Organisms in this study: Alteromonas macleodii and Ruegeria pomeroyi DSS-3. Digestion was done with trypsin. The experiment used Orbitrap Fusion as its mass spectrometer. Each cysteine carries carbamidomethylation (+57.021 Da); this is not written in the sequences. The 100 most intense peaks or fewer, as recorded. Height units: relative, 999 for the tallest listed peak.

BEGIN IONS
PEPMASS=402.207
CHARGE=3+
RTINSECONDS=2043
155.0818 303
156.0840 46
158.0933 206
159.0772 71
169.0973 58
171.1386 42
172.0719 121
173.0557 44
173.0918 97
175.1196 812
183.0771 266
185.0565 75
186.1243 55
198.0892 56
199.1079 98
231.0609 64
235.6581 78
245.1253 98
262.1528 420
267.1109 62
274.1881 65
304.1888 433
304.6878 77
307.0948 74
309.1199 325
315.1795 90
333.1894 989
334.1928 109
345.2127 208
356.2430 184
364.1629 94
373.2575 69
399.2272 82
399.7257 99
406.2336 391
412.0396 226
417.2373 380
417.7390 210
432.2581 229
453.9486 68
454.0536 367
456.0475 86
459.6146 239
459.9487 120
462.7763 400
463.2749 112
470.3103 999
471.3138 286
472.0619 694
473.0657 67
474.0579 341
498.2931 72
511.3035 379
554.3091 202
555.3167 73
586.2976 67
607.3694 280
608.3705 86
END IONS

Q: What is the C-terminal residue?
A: R (arginine).

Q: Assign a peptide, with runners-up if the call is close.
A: EAGNPEHPVVR, 99%

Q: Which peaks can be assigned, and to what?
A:
175.1196  y1 +R
274.1881  y2 +V
373.2575  y3 +V
470.3103  y4 +P
235.6581  y4(2+)
607.3694  y5 +H
304.1888  y5(2+)
417.2373  y7(2+) +PE
158.0933  y1-NH3
183.0771  b2-H2O
173.0918  a2
364.1629  int(PEH)
304.6878  y5(2+) M+1
417.7390  y7(2+) M+1
471.3138  y4 M+1
608.3705  y5 M+1

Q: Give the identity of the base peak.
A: m/z 470.3103 is due to y4, that is, the last 4 residues (PVVR), charge 1+.

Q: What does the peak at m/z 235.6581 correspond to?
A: What appears at m/z 235.6581 is y4(2+), namely the last 4 residues (PVVR), charge 2+.